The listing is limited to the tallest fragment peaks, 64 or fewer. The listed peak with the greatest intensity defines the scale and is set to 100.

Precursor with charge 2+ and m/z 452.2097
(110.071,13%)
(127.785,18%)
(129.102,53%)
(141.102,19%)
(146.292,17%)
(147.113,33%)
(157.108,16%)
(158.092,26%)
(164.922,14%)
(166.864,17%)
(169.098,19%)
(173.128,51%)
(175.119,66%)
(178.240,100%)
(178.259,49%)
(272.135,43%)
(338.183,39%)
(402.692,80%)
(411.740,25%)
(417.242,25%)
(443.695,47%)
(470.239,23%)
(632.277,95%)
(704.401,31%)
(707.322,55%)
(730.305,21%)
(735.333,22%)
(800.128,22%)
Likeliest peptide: RDPEAC[+57.0215]R [70%]
Identified fragments: 157.108 (y1-H2O); 158.092 (y1-NH3); 175.119 (y1); 272.135 (b2); 443.695 (precursor-NH3++); 632.277 (y5)

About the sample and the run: The sample was taken from Moorella thermoacetica ATCC 39073. The sample: strain: ATCC 39073. Proteolysis: trypsin. Instrument used: Orbitrap Fusion Lumos. Fragmentation used: HCD.